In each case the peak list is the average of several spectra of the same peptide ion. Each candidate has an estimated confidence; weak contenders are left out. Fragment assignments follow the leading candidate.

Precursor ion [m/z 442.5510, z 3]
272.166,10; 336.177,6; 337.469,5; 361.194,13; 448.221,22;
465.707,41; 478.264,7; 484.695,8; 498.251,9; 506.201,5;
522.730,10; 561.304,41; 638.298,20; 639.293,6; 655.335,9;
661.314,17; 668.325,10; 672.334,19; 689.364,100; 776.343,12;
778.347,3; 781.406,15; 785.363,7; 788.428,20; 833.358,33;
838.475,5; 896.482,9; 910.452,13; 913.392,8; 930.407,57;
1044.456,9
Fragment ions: y2+ (361.194), y3+ (498.251), y4+ (661.314), y5+ (776.343), y6+ (833.358), y7+ (930.407), y7++ (465.707), y8+ (1044.456), y8++ (522.730), y7-NH3+ (913.392)
Putative IDs:
  ALPNPGDYHWR 0.99
Chemical formula: C61H84N18O16
Monoisotopic mass: 1324.6313 Da
Backbone bonds with an ion: 7 of 10
Order taken from the database: A1-P3, W10-R11

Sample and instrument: Sample from Zea mays. The fragments were produced by CID.